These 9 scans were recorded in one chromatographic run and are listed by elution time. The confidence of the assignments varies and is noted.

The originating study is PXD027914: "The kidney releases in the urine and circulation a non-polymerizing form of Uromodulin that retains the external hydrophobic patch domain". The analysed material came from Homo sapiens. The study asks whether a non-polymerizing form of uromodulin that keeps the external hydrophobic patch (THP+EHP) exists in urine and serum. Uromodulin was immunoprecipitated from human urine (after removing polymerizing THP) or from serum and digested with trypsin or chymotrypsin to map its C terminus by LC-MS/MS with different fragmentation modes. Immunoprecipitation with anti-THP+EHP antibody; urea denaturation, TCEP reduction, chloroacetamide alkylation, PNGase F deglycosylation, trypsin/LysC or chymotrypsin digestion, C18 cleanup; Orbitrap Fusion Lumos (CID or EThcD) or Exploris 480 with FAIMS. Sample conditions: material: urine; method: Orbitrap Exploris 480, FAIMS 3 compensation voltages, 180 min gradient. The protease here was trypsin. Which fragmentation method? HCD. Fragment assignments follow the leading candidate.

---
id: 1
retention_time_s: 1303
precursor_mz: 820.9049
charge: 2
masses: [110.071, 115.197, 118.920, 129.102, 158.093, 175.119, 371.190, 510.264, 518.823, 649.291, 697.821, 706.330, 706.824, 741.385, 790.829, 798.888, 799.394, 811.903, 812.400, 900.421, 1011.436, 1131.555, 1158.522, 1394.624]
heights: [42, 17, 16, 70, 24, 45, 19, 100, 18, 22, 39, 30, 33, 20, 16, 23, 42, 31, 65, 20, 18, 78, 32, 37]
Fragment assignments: y1-NH3 at 158.093, y1 at 175.119, y4 at 510.264, y10-NH3 2+ at 649.291, y11-NH3 2+ at 697.821, y11 2+ at 706.330, b6 at 741.385, parent-H2O 2+ at 811.903, parent-NH3 2+ at 812.400, y7 at 900.421, y8-H2O at 1011.436, b9 at 1131.555, y9 at 1158.522, y11-NH3 at 1394.624
What it could be:
1) TKPREEQFN[Deamidated]STFR, likely, 80%
2) anything else, long shot, 20%

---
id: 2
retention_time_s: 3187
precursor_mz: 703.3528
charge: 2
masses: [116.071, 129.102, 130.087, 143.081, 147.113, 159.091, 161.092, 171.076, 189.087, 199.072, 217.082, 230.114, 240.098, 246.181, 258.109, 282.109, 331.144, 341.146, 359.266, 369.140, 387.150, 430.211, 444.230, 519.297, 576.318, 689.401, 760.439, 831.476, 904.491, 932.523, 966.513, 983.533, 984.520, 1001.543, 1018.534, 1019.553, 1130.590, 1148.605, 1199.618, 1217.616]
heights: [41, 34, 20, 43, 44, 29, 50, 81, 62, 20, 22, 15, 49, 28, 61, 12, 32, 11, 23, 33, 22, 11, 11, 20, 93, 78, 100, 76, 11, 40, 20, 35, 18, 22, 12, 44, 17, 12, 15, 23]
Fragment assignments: y1-H2O at 129.102, y1-NH3 at 130.087, internal AA at 143.081, y1 at 147.113, a2 at 161.092, b2-H2O at 171.076, b2 at 189.087, internal S[Dehydrated]E at 199.072, internal ES at 217.082, a3 at 230.114, b3-H2O at 240.098, y2 at 246.181, b3 at 258.109, internal LGC[Carbamidomethyl] at 331.144, y3 at 359.266, b4-H2O at 369.140, b4 at 387.150, internal GC[Carbamidomethyl]LV at 430.211, internal LGC[Carbamidomethyl]L at 444.230, y4 at 519.297, y5 at 576.318, y6 at 689.401, y7 at 760.439, y8 at 831.476, y9 at 932.523, y10-H2O at 1001.543, y10 at 1019.553, y11-H2O at 1130.590, y11 at 1148.605, y12-H2O at 1199.618, y12 at 1217.616
What it could be:
1) STS[Dehydrated]ESTAALGC[Carbamidomethyl]LVK, very likely, 85%
2) anything else, long shot, 15%
Backbone bonds with an ion: 12 of 13

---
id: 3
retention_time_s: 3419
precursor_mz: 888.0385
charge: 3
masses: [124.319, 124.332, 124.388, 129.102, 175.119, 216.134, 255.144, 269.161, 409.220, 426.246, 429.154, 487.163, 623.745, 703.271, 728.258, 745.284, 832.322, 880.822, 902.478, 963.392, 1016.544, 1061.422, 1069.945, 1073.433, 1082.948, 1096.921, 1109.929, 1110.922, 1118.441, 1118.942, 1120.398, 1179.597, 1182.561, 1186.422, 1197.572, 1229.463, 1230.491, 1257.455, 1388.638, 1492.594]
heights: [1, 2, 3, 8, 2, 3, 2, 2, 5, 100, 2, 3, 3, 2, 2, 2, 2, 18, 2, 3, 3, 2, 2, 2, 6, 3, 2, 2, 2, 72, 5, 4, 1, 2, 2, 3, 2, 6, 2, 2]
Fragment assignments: y1 at 175.119, y2-NH3 at 255.144, y4-NH3 at 409.220, y4 at 426.246, b3 at 429.154, internal PC[Carbamidomethyl]GGD at 487.163, b5-NH3 at 728.258, b5 at 745.284, b16 2+ at 880.822, y8 at 902.478, b19 2+ at 1061.422, b20-H2O 2+ at 1109.929, b20 2+ at 1118.942, b10-NH3 at 1186.422, b11-NH3 at 1257.455, y13 at 1388.638
What it could be:
1) C[Pyro-carbamidomethyl]REC[Carbamidomethyl]RPGGSC[Carbamidomethyl]APC[Carbamidomethyl]GGDLTFDPGPR, toss-up, 40%
2) anything else, toss-up, 60%

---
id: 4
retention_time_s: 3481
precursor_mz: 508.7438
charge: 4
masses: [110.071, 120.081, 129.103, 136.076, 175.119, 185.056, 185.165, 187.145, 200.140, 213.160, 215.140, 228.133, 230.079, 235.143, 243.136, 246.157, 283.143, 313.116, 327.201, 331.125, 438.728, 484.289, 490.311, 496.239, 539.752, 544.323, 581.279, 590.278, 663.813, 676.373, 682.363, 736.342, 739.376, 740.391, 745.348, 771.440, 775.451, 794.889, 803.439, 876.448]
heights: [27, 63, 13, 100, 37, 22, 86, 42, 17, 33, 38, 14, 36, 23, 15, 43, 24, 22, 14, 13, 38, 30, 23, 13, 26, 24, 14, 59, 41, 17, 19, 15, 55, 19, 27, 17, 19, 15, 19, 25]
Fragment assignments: imm. H at 110.071, imm. F at 120.081, imm. Y at 136.076, y1 at 175.119, internal LV-CO at 185.165, internal TL-CO at 187.145, internal LV at 213.160, internal TL at 215.140, b2 at 230.079, internal LE at 243.136, y2 at 246.157, b3-H2O at 313.116, b3 at 331.125, y8 2+ at 438.728, y9 2+ at 496.239, y10 2+ at 539.752, y11-H2O 2+ at 581.279, y11 2+ at 590.278, y12 2+ at 663.813, y6 at 682.363, y13-H2O 2+ at 736.342, y7 at 739.376, y13 2+ at 745.348, y14 2+ at 794.889, y8 at 876.448
What it could be:
1) NN[Deamidated]TLVYFTSDHGGHLEAR, toss-up, 55%
2) N[Deamidated]NTLVYFTSDHGGHLEAR, long shot, 35%

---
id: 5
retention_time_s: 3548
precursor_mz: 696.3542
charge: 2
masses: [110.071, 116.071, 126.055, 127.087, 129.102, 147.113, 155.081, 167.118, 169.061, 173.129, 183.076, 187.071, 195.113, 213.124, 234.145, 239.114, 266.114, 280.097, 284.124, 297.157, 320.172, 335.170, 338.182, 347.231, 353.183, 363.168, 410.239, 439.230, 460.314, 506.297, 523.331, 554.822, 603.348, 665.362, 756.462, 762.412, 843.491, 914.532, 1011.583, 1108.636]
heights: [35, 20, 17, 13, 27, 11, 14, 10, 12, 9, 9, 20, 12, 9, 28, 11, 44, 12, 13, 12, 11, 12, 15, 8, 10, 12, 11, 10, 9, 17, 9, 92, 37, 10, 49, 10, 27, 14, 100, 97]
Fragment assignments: imm. H at 110.071, a2 at 173.129, y2 at 280.097, b3-H2O at 320.172, b3 at 338.182, b4 at 439.230
What it could be:
1) SLHTLFGDKLC[Carbamidomethyl]T, toss-up, 40%
2) anything else, toss-up, 60%

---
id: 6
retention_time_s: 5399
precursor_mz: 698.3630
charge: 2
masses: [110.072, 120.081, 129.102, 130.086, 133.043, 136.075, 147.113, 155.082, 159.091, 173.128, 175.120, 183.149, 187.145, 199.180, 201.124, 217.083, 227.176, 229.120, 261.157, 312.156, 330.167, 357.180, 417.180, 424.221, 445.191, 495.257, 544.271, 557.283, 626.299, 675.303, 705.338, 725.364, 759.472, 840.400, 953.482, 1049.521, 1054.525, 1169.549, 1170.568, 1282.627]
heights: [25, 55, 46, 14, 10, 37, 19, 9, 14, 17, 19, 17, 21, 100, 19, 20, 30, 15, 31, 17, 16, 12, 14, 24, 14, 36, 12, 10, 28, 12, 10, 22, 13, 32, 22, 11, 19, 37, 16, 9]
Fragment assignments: y1-H2O at 129.102, y1-NH3 at 130.086, imm. Y at 136.075, y1 at 147.113, a2 at 199.180, internal LD-CO at 201.124, internal DT at 217.083, b2 at 227.176, internal LD at 229.120, y2 at 261.157, internal LDT-H2O at 312.156, internal LDT at 330.167, internal DVMA at 417.180, y3 at 424.221, internal DTLD at 445.191, y4 at 495.257, y5 at 626.299, y6 at 725.364, y7 at 840.400, y8 at 953.482, y9 at 1054.525, y10 at 1169.549, y11 at 1282.627
What it could be:
1) ILDTLDVMAYNK, near certain, 99%
Backbone bonds with an ion: 11 of 11
Termini: one end was not made by the enzyme

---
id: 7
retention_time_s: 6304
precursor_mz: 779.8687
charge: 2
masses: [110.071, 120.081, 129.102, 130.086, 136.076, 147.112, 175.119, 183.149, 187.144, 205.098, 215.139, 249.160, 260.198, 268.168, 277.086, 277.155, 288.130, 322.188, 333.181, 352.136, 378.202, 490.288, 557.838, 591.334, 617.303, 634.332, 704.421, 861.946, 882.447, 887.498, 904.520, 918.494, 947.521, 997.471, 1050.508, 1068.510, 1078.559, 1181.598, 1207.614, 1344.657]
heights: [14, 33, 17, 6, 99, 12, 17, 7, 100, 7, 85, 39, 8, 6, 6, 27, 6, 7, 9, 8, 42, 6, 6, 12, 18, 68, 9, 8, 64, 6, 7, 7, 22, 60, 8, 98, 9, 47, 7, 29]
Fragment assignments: imm. F at 120.081, y1-H2O at 129.102, y1-NH3 at 130.086, y1 at 147.112, b2 at 205.098, y2 at 260.198, b3 at 352.136, y4 at 490.288, y5 at 591.334, y6 at 704.421, y8 at 947.521, y9 at 1078.559, y10 at 1207.614
What it could be:
1) FGM[Oxidation]EMGWLTTELK, very likely, 90%
Backbone bonds with an ion: 9 of 12
Termini: one end was not made by the enzyme

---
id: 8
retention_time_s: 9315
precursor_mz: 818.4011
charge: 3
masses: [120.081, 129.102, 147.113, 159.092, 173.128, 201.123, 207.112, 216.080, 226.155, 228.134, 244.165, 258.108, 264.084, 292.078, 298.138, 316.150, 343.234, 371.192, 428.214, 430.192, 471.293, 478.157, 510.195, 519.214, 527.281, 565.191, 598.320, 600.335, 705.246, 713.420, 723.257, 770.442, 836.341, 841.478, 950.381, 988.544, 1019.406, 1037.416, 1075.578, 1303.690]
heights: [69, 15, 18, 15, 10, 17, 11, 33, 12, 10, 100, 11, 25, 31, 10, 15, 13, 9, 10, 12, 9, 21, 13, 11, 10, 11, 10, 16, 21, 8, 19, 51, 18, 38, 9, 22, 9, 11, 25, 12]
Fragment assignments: imm. F at 120.081, y1-H2O at 129.102, y1 at 147.113, imm. W at 159.092, internal SL-CO at 173.128, internal SL at 201.123, y2-H2O at 226.155, internal LN at 228.134, y2 at 244.165, internal EQ at 258.108, a2 at 264.084, b2 at 292.078, internal SLN[Deamidated]-H2O at 298.138, internal SLN[Deamidated] at 316.150, y3 at 343.234, internal LEQ at 371.192, internal GLEQ at 428.214, internal NSLN[Deamidated] at 430.192, y4 at 471.293, b3 at 478.157, b4 at 565.191, y5 at 600.335, b6-H2O at 705.246, y6 at 713.420, b6 at 723.257, y7 at 770.442, b7 at 836.341, y8 at 841.478, b8 at 950.381, y9 at 988.544, b9-H2O at 1019.406, b9 at 1037.416, y10 at 1075.578, y12 at 1303.690
What it could be:
1) C[Carbamidomethyl]MWSSALNSLN[Deamidated]LSFAGLEQVPK, very likely, 90%
Backbone bonds with an ion: 18 of 21

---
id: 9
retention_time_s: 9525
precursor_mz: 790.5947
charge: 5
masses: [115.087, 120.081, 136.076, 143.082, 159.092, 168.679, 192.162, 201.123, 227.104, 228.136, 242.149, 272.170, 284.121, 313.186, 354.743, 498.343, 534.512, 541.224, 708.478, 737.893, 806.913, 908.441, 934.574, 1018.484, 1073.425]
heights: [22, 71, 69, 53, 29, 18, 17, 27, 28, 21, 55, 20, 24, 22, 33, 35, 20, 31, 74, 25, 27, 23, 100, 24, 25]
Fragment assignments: a1 at 115.087, imm. F at 120.081, b1 at 143.082, internal SI at 201.123, internal PE at 227.104, b2 at 242.149, y2 at 272.170, b3 at 313.186, y6 2+ at 354.743, y4 at 498.343, internal PGEQE at 541.224, y6 at 708.478, y13 2+ at 737.893, y8 at 934.574
What it could be:
1) [Carbamyl]-VVAQGVGIPEDSIFTMADRGEC[Carbamidomethyl]VPGEQEPEPILIPR, toss-up, 40%
2) anything else, toss-up, 60%